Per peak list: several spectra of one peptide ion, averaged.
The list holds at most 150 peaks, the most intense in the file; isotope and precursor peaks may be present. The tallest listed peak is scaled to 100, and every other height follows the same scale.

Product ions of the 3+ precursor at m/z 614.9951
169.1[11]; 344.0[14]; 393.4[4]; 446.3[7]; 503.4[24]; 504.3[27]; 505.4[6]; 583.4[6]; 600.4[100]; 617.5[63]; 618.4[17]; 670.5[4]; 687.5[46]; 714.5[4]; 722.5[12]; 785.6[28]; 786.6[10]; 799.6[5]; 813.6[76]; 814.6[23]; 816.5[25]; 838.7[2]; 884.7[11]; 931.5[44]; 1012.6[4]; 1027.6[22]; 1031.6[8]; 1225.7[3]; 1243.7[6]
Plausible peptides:
* FRAEIPVVDESPGSLAR - 0.99
Mods: none
Calculated mass: 1841.9636 Da
Intensity explained: 88%
Bond coverage: 11 of 16
Peak identities: 446.3 y4; 503.4 y5; 504.3 b4; 583.4 y6-NH3; 600.4 y6; 617.5 b5; 618.4 b5 iso1; 687.5 y7; 714.5 b6; 785.6 a7; 799.6 b15++; 813.6 b7; 814.6 b7 iso1; 816.5 y8; 884.7 a8; 931.5 y9; 1012.6 y10-H2O; 1027.6 b9; 1225.7 b11-H2O; 1243.7 b11

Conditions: The sample was prepared from Zea mays. The data were collected using HCD fragmentation. The fragment scans are low resolution (about ±0.5 m/z).